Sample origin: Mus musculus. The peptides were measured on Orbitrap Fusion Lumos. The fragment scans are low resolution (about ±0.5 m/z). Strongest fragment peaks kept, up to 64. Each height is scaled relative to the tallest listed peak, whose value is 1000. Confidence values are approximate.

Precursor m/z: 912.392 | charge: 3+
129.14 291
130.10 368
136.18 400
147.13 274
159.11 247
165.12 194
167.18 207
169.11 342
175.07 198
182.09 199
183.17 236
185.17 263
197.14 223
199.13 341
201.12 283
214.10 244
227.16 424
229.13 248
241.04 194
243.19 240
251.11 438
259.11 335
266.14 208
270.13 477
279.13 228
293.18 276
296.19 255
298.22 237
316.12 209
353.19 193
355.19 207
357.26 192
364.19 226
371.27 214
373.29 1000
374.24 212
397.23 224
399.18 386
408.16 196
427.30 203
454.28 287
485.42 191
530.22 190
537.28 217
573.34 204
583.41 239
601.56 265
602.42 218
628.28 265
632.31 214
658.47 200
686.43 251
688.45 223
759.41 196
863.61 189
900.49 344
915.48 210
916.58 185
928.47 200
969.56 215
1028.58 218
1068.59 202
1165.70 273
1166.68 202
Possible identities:
  GGDPGDEMGVLEVESPVS(ph)PDDSLPEK (98%)
Theoretical neutral mass: 2734.1569 Da
Intensity explained: 29%
Measured neutral mass: 2734.154 Da
Peaks accounted for: 129.14: y1-H2O | 130.10: y1-NH3 | 147.13: y1 | 355.19: y3-H2O | 373.29: y3 | 374.24: y3 13C | 573.34: y5 | 628.28: b7 | 632.31: y11++ | 688.45: y6 | 759.41: b8 | 900.49: y8 | 915.48: b10 | 969.56: y9-H3PO4 | 1028.58: b11 | 1068.59: y10-H3PO4 | 1165.70: y11-H3PO4